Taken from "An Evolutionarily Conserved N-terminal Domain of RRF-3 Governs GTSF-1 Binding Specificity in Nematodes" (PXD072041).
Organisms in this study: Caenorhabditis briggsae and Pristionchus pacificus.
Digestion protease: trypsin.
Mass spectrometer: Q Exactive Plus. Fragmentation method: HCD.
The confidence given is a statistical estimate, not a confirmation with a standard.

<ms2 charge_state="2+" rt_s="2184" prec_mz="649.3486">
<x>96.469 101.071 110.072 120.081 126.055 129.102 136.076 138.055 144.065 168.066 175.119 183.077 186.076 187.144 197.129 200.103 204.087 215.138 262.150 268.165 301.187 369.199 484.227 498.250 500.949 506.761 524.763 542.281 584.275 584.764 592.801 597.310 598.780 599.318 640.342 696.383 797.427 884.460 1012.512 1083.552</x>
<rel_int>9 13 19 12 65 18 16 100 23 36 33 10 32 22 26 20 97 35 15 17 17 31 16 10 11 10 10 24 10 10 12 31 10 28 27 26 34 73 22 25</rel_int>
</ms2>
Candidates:
- LTAQSTVIDGHR (confidence 99%)
Modified residues: none; Chemical formula: C54H92N18O19; Monoisotopic mass: 1296.6786 Da; Share of listed intensity explained: 50%; Bond coverage: 10 of 11; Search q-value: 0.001; Organism: Pristionchus pacificus; Precursor neutral mass: 1296.683 Da; Order not fixed by the main ion series: G10-H11
Fragment annotation: 101.07 is immonium Q, 110.07 is immonium H, 175.12 is y1, 187.14 is a2, 197.13 is b2-H2O, 200.10 is internal AQ, 215.14 is b2, 268.17 is b3-H2O, 369.20 is y3, 484.23 is y4, 498.25 is y9-NH3++, 506.76 is y9++, 542.28 is y10++, 592.80 is y11++, 597.31 is y5, 640.34 is precursor-H2O++, 696.38 is y6, 797.43 is y7, 884.46 is y8, 1012.51 is y9, 1083.55 is y10